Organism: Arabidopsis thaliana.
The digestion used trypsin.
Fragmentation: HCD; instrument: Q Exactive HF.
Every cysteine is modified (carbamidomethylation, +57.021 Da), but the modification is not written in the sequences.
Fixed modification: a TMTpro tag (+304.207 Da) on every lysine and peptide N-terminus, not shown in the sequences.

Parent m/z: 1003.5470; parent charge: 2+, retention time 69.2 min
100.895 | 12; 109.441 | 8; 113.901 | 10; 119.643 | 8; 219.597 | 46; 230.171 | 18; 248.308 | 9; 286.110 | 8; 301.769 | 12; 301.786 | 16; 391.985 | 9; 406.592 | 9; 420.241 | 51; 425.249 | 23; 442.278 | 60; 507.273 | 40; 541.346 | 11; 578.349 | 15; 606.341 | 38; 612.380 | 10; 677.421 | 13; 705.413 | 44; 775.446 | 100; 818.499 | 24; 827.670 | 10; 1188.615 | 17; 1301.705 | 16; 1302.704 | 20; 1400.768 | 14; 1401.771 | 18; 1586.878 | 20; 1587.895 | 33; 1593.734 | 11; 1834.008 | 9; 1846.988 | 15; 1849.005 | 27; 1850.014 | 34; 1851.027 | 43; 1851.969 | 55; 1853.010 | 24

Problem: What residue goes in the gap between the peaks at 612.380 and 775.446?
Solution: The spacing comes out at 163.066. That corresponds to tyrosine (Y), residue mass 163.063.

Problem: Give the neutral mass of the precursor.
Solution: 2005.079 Da, which is the difference m/z − 1.00728 multiplied by 2.

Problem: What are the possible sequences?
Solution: DSVVLSGGPDYAVPLGR [confident]

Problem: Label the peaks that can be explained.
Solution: 420.241 b1; 425.249 y4-NH3; 442.278 y4; 507.273 b2; 541.346 y5; 578.349 a3; 606.341 b3; 612.380 y6; 677.421 a4; 705.413 b4; 775.446 y7; 818.499 b5; 1188.615 y12; 1301.705 y13; 1302.704 y13 iso1; 1400.768 y14; 1401.771 y14 iso1; 1586.878 y16; 1587.895 y16 iso1